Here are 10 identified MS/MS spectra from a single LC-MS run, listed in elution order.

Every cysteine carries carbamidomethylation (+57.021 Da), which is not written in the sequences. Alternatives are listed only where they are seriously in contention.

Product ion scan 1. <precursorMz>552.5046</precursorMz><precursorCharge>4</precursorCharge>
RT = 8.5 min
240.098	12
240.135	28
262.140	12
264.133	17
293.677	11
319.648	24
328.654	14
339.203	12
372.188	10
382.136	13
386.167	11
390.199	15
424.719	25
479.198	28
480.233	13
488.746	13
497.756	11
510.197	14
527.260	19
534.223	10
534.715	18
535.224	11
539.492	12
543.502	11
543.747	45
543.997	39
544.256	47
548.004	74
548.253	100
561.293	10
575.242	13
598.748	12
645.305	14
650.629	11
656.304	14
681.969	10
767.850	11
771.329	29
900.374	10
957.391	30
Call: EKVKHEDQQQGEDEHQDK
Confidence: confident
Other possibilities: none in contention
Matched intensity: 72%
Bonds covered: 9 of 17
Ion assignments: 240.135 (b2-H2O), 262.140 (y2), 264.133 (y4²⁺), 319.648 (y5-H2O²⁺), 328.654 (y5²⁺), 339.203 (b3-H2O), 372.188 (y3-H2O), 382.136 (internal-HED), 386.167 (y6²⁺), 390.199 (y3), 424.719 (b7-H2O²⁺), 479.198 (y8²⁺), 488.746 (b8-H2O²⁺), 497.756 (b8²⁺), 510.197 (internal-HEDQ), 527.260 (y4), 534.223 (y9-H2O²⁺), 534.715 (y9-NH3²⁺), 548.004 (p-H2O⁴⁺), 548.253 (p-NH3⁴⁺), 598.748 (y10-NH3²⁺), 645.305 (b11-H2O²⁺), 650.629 (y16³⁺), 656.304 (y5), 767.850 (b13-NH3²⁺), 771.329 (y6), 900.374 (y7), 957.391 (y8)

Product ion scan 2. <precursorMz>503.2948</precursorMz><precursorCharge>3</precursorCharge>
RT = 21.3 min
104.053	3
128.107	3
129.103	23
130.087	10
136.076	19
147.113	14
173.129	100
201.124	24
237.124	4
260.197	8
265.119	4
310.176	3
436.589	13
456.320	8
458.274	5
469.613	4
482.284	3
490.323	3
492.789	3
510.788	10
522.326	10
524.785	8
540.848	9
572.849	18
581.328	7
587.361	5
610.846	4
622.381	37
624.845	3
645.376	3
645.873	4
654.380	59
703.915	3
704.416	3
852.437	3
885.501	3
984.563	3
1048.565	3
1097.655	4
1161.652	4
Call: TVYTKGRVM[Oxidation]PVLK
Confidence: confident
Other possibilities: none in contention
Matched intensity: 86%
Bonds covered: 8 of 12
Ion assignments: 104.053 (M immonium), 129.103 (y1-H2O), 130.087 (y1-NH3), 136.076 (Y immonium), 147.113 (y1), 173.129 (a2), 201.124 (b2), 237.124 (internal-YT-CO), 260.197 (y2), 265.119 (internal-YT), 436.589 (y11³⁺), 456.320 (y4), 458.274 (y8²⁺), 469.613 (y12³⁺), 490.323 (y9-CH4SO²⁺), 522.326 (y9²⁺), 540.848 (y10-CH4SO²⁺), 572.849 (y10²⁺), 622.381 (y11-CH4SO²⁺), 624.845 (b11²⁺), 645.376 (y11-H2O²⁺), 645.873 (y11-NH3²⁺), 654.380 (y11²⁺), 703.915 (y12²⁺), 704.416 (y12²⁺+i)

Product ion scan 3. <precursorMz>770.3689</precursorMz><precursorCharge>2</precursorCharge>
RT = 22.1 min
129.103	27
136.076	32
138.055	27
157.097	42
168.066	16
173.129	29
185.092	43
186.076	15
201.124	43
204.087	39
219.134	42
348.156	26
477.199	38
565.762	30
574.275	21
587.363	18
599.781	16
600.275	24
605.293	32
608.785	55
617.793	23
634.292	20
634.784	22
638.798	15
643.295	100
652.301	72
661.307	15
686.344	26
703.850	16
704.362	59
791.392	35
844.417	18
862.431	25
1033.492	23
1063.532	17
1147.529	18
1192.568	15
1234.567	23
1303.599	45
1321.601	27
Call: SPYEKVSAGNGGSSLS
Confidence: confident
Other possibilities: none in contention
Matched intensity: 69%
Bonds covered: 11 of 15
Ion assignments: 136.076 (Y immonium), 157.097 (a2), 185.092 (b2), 201.124 (y2-H2O), 219.134 (y2), 348.156 (b3), 477.199 (b4), 565.762 (b12-NH3²⁺), 574.275 (b12²⁺), 605.293 (b5), 608.785 (b13-H2O²⁺), 617.793 (b13²⁺), 652.301 (b14-H2O²⁺), 661.307 (b14²⁺), 686.344 (b6-H2O), 704.362 (b6), 791.392 (b7), 844.417 (b8-H2O), 862.431 (b8), 1033.492 (b10), 1063.532 (y12), 1147.529 (b12), 1192.568 (y13), 1234.567 (b13), 1303.599 (b14-H2O), 1321.601 (b14)

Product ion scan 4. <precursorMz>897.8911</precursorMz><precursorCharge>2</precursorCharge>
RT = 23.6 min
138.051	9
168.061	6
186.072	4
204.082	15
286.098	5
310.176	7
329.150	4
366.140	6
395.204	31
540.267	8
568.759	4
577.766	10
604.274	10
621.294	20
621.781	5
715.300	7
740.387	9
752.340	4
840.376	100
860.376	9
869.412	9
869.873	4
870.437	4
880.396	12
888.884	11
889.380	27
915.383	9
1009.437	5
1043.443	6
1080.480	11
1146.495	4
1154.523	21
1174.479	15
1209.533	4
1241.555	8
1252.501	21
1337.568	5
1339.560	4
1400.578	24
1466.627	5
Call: DGREQEAEQMPEYRG
Confidence: confident
Other possibilities: none in contention
Matched intensity: 65%
Bonds covered: 11 of 14
Ion assignments: 395.204 (y3), 604.274 (y5-NH3), 621.294 (y5), 715.300 (b6), 752.340 (y6), 840.376 (y14²⁺), 860.376 (b14²⁺), 880.396 (y7), 888.884 (p-H2O²⁺), 889.380 (p-NH3²⁺), 915.383 (b8), 1009.437 (y8), 1043.443 (b9), 1080.480 (y9), 1174.479 (b10), 1209.533 (y10), 1337.568 (y11), 1400.578 (b12), 1466.627 (y12)

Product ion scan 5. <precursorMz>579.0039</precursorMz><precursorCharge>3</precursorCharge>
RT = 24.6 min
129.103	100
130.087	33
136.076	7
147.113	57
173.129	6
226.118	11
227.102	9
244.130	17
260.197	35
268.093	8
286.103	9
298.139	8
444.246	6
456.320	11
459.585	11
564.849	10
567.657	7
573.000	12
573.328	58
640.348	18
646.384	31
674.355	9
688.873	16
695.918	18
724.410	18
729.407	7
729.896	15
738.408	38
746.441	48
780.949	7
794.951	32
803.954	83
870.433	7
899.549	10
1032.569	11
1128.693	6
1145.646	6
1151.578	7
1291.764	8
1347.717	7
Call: KDTVYTKGRVMPVLK
Confidence: confident
Other possibilities: none in contention
Matched intensity: 85%
Bonds covered: 10 of 14
Ion assignments: 129.103 (y1-H2O), 130.087 (y1-NH3), 136.076 (Y immonium), 147.113 (y1), 226.118 (b2-H2O), 227.102 (b2-NH3), 244.130 (b2), 260.197 (y2), 444.246 (b4), 456.320 (y4), 564.849 (y10²⁺), 573.000 (p-H2O³⁺), 573.328 (p-NH3³⁺), 640.348 (b11²⁺), 646.384 (y11²⁺), 688.873 (b12²⁺), 695.918 (y12²⁺), 729.407 (b13-H2O²⁺), 729.896 (b13-NH3²⁺), 738.408 (b13²⁺), 746.441 (y13²⁺), 794.951 (b14²⁺), 803.954 (y14²⁺), 899.549 (y8), 1128.693 (y10), 1291.764 (y11)

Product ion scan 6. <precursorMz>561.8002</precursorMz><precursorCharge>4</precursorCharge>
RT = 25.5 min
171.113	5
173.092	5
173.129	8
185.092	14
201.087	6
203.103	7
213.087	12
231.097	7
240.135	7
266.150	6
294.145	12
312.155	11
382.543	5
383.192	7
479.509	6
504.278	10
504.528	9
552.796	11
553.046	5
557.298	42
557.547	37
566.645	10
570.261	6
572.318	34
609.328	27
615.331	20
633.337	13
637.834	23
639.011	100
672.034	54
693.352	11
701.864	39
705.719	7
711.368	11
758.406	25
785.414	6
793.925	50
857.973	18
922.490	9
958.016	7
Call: ETVAEKALQEYRKKHREE
Confidence: confident
Other possibilities: none in contention
Matched intensity: 84%
Bonds covered: 11 of 17
Ion assignments: 171.113 (internal-VA), 173.092 (internal-AE-CO), 201.087 (internal-AE), 203.103 (a2), 213.087 (b2-H2O), 231.097 (b2), 312.155 (b3-H2O), 382.543 (y8³⁺), 383.192 (b4-H2O), 479.509 (y15⁴⁺), 504.278 (y16⁴⁺), 504.528 (y16⁴⁺+i), 557.298 (p-H2O⁴⁺), 557.547 (p-NH3⁴⁺), 570.261 (y4), 572.318 (y13³⁺), 615.331 (y14³⁺), 637.834 (y9²⁺), 639.011 (y15³⁺), 672.034 (y16³⁺), 693.352 (y10-NH3²⁺), 701.864 (y10²⁺), 705.719 (y17³⁺), 711.368 (b7-H2O), 758.406 (y11²⁺), 785.414 (y12-NH3²⁺), 793.925 (y12²⁺), 857.973 (y13²⁺), 922.490 (y14²⁺), 958.016 (y15²⁺)

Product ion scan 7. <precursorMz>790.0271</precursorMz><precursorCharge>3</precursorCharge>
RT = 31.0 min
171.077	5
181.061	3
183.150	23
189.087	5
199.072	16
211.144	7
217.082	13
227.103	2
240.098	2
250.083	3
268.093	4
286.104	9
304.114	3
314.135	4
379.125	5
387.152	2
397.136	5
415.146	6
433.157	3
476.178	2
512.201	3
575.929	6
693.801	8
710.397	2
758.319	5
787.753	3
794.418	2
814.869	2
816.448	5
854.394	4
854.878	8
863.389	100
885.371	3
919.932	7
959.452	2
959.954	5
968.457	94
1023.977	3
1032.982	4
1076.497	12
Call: ESSEPIPLESREEYMNGMNR
Confidence: probable
Other possibilities: none in contention
Matched intensity: 85%
Bonds covered: 9 of 19
Ion assignments: 183.150 (internal-PI-CO), 189.087 (a2), 199.072 (b2-H2O), 211.144 (internal-PI), 217.082 (b2), 227.103 (internal-EP), 286.104 (b3-H2O), 304.114 (b3), 314.135 (internal-SEP), 415.146 (b4-H2O), 433.157 (b4), 512.201 (b5-H2O), 693.801 (y11²⁺), 758.319 (y12²⁺), 814.869 (y13²⁺), 854.878 (y14-NH3²⁺), 863.389 (y14²⁺), 885.371 (y7), 919.932 (y15²⁺), 959.452 (y16-H2O²⁺), 968.457 (y16²⁺), 1023.977 (y17-H2O²⁺), 1032.982 (y17²⁺), 1076.497 (y18²⁺)

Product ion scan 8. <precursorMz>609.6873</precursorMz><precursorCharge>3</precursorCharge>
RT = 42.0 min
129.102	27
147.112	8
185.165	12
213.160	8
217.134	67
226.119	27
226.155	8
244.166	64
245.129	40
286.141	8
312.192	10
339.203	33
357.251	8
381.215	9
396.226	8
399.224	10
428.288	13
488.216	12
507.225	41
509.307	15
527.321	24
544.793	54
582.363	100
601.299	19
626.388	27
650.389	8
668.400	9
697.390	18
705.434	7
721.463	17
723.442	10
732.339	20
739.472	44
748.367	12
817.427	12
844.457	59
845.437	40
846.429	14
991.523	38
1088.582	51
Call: VLKSPTIPFFDPQIPK
Confidence: confident
Other possibilities: none in contention
Matched intensity: 81%
Bonds covered: 11 of 15
Ion assignments: 129.102 (y1-H2O), 147.112 (y1), 185.165 (a2), 213.160 (b2), 217.134 (internal-PF-CO), 226.119 (internal-PQ), 226.155 (y2-H2O), 244.166 (y2), 245.129 (internal-PF), 286.141 (internal-SPT), 312.192 (internal-PTI), 339.203 (internal-PQI), 357.251 (y3), 399.224 (internal-SPTI), 428.288 (b4), 488.216 (internal-FDPQ), 507.225 (internal-PFFD), 544.793 (y9²⁺), 582.363 (y5), 626.388 (b6), 697.390 (y6), 721.463 (b7-H2O), 732.339 (internal-PFFDPQ), 739.472 (b7), 844.457 (y7), 991.523 (y8), 1088.582 (y9)

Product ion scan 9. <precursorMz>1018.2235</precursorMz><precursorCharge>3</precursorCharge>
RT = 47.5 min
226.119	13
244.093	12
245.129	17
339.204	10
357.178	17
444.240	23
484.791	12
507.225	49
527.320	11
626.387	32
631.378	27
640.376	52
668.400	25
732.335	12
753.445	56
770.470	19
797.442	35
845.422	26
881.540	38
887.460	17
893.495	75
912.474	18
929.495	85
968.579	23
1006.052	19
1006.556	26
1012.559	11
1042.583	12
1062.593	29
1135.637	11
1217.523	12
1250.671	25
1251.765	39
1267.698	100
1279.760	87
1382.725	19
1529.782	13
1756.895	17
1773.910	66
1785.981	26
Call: GRVMPVLKSPTIPFFDPQIPKLTDLEN
Confidence: probable
Other possibilities: none in contention
Matched intensity: 88%
Bonds covered: 10 of 26
Ion assignments: 226.119 (internal-PQ), 244.093 (y2-H2O), 245.129 (internal-PF), 339.204 (internal-PQI), 357.178 (y3-H2O), 444.240 (b4), 484.791 (b9²⁺), 507.225 (internal-PFFD), 631.378 (b12-H2O²⁺), 640.376 (b12²⁺), 668.400 (internal-PKLTDL), 732.335 (internal-PFFDPQ), 753.445 (b7), 881.540 (b8), 887.460 (y15²⁺), 893.495 (b16²⁺), 912.474 (y8-NH3), 929.495 (y8), 968.579 (b9), 1006.052 (b18²⁺), 1006.556 (b18²⁺+i), 1012.559 (p-NH3³⁺), 1042.583 (y9), 1062.593 (b19²⁺), 1250.671 (y11-NH3), 1251.765 (a12), 1267.698 (y11), 1279.760 (b12), 1382.725 (y12), 1529.782 (y13), 1756.895 (y15-NH3), 1773.910 (y15), 1785.981 (b16)

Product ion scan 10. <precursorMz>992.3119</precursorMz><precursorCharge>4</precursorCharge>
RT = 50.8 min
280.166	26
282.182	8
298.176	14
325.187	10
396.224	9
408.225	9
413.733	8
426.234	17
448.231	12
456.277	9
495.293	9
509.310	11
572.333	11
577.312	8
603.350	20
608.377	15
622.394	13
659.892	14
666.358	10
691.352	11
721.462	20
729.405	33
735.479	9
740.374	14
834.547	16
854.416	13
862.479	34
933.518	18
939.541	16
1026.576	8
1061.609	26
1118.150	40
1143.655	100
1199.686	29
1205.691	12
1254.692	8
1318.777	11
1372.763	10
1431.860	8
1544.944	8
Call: VPVQALLLNQELLLNPTHQIYPVTQPLAPVHNPISV
Confidence: probable
Other possibilities: none in contention
Matched intensity: 77%
Bonds covered: 16 of 35
Ion assignments: 280.166 (internal-PVT-H2O), 282.182 (internal-PLA), 298.176 (internal-PVT), 325.187 (internal-PVQ), 396.224 (internal-PVQA), 426.234 (internal-LNPT), 448.231 (internal-PVHN), 495.293 (b5), 509.310 (internal-PVQAL), 572.333 (y11²⁺), 577.312 (internal-PTHQI), 608.377 (b6), 622.394 (internal-PVQALL), 666.358 (y6), 721.462 (b7), 740.374 (internal-PTHQIY), 834.547 (b8), 862.479 (y8), 933.518 (y9), 1061.609 (b19²⁺), 1118.150 (b20²⁺), 1143.655 (y11), 1199.686 (b21²⁺), 1205.691 (b11), 1318.777 (b12), 1372.763 (y13), 1431.860 (b13), 1544.944 (b14)

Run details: Sample from Homo sapiens. Fragmentation was done with HCD.